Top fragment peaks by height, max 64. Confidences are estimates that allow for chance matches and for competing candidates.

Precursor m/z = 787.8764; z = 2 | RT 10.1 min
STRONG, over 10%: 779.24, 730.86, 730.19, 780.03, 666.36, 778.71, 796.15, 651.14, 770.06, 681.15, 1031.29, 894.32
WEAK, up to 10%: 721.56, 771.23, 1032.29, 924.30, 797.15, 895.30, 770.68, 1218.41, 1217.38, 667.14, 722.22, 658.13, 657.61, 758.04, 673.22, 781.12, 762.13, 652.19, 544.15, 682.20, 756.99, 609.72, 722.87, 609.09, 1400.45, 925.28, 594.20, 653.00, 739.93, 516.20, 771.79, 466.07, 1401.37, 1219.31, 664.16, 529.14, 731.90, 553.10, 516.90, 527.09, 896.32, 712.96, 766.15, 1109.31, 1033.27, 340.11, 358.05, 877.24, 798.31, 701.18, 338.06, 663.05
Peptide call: DKNWHDKGQQYR (99%)
Modifications: none; Calculated mass: 1573.7386 Da; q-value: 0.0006; Protein match: Apolipoprotein L1 (APOL1, O14791)
Assignments: 779.24 [y6+] | 730.86 [y11++] | 666.36 [y10++] | 778.71 [precursor-H2O++] | 796.15 [b6+] | 651.14 [y5+] | 681.15 [b5+] | 1031.29 [y8+] | 894.32 [y7+] | 1032.29 [y8+ iso1] | 924.30 [b7+] | 797.15 [b6+ iso1] | 895.30 [y7+ iso1] | 1217.38 [y9+] | 652.19 [y5+ iso1] | 544.15 [b4+] | 682.20 [b5+ iso1] | 609.09 [y9++] | 1400.45 [b11+] | 925.28 [b7+ iso1] | 594.20 [y4+] | 466.07 [y3+] | 1401.37 [b11+ iso1] | 664.16 [b5-NH3+] | 527.09 [b4-NH3+] | 1109.31 [b9+] | 358.05 [b3+] | 338.06 [y2+]

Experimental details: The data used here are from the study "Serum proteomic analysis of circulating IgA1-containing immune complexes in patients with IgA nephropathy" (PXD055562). Source species: Homo sapiens. The study asks which serum proteins travel with IgA1 in circulating immune complexes in IgA nephropathy. Serum IgA1 from patients and healthy controls was purified and separated by size exclusion chromatography into three molecular forms: immune complexes, polymeric IgA1 and monomeric IgA1. Each form was proteolytically digested and its proteome profiled by LC-MS. Protein cleavage by trypsin. Analysis was carried out on LTQ Orbitrap Velos. Low-resolution MS/MS; allow 0.5 m/z on fragment masses.